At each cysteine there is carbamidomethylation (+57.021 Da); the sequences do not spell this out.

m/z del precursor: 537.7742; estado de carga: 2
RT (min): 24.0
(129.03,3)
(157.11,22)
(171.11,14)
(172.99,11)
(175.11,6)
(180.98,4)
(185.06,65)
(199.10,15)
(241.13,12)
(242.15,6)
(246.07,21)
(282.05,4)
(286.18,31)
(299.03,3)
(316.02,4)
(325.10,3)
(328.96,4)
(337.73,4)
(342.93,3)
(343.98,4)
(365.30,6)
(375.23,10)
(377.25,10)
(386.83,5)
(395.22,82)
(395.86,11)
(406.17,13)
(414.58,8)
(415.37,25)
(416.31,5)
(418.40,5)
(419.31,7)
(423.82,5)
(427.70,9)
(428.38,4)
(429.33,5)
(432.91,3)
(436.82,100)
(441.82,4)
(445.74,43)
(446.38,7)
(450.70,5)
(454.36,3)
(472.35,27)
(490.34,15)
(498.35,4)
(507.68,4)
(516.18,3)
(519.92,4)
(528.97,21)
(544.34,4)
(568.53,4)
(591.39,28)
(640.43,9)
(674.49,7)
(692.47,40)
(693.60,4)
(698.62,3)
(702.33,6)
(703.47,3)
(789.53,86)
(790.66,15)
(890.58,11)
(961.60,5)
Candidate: LATPTTDEAR, 99%
Mods: none
Theoretical neutral mass: 1073.5353 Da
Error: -1.4 ppm
Residues the ladder does not order: none
Peak labels: 157.11 -> a2 or y1-H2O, 175.11 -> y1, 185.06 -> b2, 246.07 -> y2, 286.18 -> b3, 365.30 -> b4-H2O, 375.23 -> y3, 395.22 -> y7^2, 436.82 -> y8-H2O^2, 445.74 -> y8^2, 472.35 -> y4-H2O or y9-H2O^2, 490.34 -> y4, 528.97 -> precursor-H2O^2, 591.39 -> y5, 674.49 -> y6-H2O, 692.47 -> y6, 693.60 -> y6 isotope, 789.53 -> y7, 790.66 -> y7 isotope, 890.58 -> y8, 961.60 -> y9

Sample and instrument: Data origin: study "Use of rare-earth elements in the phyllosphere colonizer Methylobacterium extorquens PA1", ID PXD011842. Species sampled: Methylorubrum extorquens PA1. The sample was digested using trypsin. Instrument used: Orbitrap Fusion. Fragmentation used: HCD. Fragment masses are of low resolution, good to about 0.5 m/z.